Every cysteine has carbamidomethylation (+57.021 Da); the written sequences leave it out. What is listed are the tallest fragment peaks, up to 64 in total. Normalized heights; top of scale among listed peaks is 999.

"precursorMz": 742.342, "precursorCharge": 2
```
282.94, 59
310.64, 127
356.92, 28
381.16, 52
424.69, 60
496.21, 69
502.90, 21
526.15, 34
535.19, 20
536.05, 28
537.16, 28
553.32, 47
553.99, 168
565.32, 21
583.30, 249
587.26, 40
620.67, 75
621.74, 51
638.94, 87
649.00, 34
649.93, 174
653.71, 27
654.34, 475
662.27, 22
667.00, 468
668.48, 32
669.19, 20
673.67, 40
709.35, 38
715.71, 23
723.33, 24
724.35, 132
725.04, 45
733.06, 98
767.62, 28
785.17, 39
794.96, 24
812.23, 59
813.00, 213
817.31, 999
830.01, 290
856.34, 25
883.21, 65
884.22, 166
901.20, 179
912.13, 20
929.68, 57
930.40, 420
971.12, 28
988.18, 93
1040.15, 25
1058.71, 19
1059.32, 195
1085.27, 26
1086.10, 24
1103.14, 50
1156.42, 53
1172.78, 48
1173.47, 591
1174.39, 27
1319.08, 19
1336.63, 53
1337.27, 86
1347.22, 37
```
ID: FYNELYASDAYK 99%
Monoisotopic mass: 1482.6667 Da
Explained intensity: 81%
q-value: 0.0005
Protein's organism: Trichococcus patagoniensis
Order not shown by the fragments: F1-Y2, A10-Y11
Interpreted peaks: 282.94 (a2); 381.16 (y3); 496.21 (y4); 526.15 (a4); 536.05 (b4-H2O); 537.16 (b4-NH3); 553.99 (b4); 583.30 (y5); 587.26 (y10 2+); 638.94 (a5); 649.00 (b5-H2O); 649.93 (b5-NH3); 654.34 (y6); 667.00 (b5); 733.06 (parent-H2O 2+); 812.23 (b6-H2O); 813.00 (b6-NH3); 817.31 (y7); 830.01 (b6); 883.21 (b7-H2O); 884.22 (b7-NH3); 901.20 (b7); 912.13 (y8-H2O); 930.40 (y8); 971.12 (b8-NH3); 988.18 (b8); 1059.32 (y9); 1085.27 (b9-H2O); 1103.14 (b9); 1173.47 (y10); 1337.27 (b11)

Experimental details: Species sampled: Trichococcus patagoniensis. The sample: strain: DSM 18806T; material: cells; treatment: growth at 30 °C; extract: French press lysate, in-gel tryptic digest; fraction: gel slice b. Enzyme used for proteolysis: trypsin. Tandem mass spectra were obtained on LTQ Orbitrap by means of CID fragmentation. Fragment tolerance: 0.5 m/z.